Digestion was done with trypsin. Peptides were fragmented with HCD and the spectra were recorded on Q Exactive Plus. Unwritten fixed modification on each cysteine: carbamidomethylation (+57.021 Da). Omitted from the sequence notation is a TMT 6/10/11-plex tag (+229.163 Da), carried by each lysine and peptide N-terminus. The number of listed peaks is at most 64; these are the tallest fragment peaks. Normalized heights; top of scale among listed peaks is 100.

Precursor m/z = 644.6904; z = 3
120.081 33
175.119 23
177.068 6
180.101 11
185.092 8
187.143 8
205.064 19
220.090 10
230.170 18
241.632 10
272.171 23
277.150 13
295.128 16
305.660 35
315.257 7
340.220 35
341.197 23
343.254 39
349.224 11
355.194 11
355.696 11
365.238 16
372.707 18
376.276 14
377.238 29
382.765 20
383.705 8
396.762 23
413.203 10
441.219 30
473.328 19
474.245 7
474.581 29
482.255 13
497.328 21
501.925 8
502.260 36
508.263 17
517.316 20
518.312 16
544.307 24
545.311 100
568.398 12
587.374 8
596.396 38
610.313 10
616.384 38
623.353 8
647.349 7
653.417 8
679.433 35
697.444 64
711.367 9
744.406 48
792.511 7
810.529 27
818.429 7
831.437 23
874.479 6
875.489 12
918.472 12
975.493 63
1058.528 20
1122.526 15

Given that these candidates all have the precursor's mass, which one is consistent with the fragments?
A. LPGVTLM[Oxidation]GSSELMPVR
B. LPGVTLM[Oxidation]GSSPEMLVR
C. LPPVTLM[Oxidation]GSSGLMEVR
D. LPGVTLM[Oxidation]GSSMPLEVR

Chosen: B (LPGVTLM[Oxidation]GSSPEMLVR). b and y ions matched: 12 for A, 14 for B, 3 for C and 12 for D.

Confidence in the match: firm
Fragment matches:
  175.119 y1
  230.170 cleaved tag
  315.257 a1
  343.254 b1
  355.194 PGVT internal
  372.707 y6²⁺
  497.328 b3
  518.312 y4
  568.398 a4
  596.396 b4
  623.353 precursor-CH4SO³⁺
  647.349 y5
  679.433 b5-H2O
  697.444 b5
  744.406 y6
  792.511 b6-H2O
  810.529 b6
  831.437 y7
  918.472 y8
  975.493 y9
  1058.528 y10-CH4SO
  1122.526 y10